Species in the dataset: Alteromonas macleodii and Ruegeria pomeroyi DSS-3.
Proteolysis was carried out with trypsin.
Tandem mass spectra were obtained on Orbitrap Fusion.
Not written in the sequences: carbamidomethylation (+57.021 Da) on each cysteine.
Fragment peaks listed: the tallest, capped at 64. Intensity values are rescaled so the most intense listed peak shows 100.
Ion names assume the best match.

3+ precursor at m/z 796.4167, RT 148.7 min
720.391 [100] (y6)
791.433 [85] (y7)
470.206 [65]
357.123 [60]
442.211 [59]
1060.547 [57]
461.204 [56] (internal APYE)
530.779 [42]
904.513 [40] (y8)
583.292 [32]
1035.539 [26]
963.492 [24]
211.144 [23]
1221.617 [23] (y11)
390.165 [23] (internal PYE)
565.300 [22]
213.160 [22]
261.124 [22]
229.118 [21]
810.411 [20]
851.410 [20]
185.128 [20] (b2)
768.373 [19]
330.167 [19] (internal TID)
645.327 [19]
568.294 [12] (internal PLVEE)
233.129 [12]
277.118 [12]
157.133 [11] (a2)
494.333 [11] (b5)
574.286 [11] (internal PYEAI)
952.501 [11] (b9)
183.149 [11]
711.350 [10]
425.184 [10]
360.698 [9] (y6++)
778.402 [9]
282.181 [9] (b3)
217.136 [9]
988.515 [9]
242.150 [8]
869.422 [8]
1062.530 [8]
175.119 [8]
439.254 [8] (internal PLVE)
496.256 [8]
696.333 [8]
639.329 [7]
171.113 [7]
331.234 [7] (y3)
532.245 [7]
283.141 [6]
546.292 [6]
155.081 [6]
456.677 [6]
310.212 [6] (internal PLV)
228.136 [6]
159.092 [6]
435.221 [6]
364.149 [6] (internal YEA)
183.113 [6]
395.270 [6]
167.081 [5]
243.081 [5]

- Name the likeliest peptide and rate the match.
  LAPLVEEAETIDAMLAPYEAIK (99%)